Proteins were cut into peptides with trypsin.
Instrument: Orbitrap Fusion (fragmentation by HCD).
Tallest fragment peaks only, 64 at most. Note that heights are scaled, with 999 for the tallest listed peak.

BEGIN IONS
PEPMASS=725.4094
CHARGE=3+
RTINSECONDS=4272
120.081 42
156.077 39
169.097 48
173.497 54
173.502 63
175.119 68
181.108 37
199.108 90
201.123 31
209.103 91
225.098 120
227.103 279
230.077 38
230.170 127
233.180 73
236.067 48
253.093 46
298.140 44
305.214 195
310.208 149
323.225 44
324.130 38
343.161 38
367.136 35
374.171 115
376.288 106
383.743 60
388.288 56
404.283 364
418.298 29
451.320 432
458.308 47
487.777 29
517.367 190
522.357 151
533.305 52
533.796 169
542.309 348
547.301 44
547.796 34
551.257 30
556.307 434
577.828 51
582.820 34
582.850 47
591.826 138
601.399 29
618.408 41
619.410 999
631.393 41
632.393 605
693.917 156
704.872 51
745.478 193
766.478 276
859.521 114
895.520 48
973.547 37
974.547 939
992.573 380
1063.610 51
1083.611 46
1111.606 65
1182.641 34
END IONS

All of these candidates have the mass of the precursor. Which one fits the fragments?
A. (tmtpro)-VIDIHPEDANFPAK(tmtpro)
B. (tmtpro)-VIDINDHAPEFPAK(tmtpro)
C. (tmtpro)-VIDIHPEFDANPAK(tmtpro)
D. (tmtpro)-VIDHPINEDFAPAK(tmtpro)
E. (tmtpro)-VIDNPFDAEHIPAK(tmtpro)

B, that is, (tmtpro)-VIDINDHAPEFPAK(tmtpro). b and y ions that find a matching peak: 12 for A, 20 for B, 9 for C, 7 for D and 7 for E.

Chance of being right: 99%
Fragment assignments:
immonium F 120.081
internal AP 169.097
internal HA-CO 181.108
internal PE-CO 199.108
internal HA 209.103
internal DH-CO 225.098
internal PE 227.103
internal ND 230.077
internal DH 253.093
internal APE 298.140
tag ion 305.214
y3^2 310.208
internal DHA 324.130
internal DIN 343.161
internal NDH 367.136
internal PEF 374.171
a1 376.288
y4^2 383.743
b1 404.283
y1 451.320
b2 517.367
y2 522.357
b7-H2O^2 547.301
b7-NH3^2 547.796
b7^2 556.307
b8-H2O^2 582.820
b8^2 591.826
y3-H2O 601.399
y3 619.410
b3 632.393
b10^2 704.872
b4 745.478
y4 766.478
b5 859.521
y5 895.520
b6 974.547
y6 992.573
y7 1063.610
a7 1083.611
b7 1111.606
b8 1182.641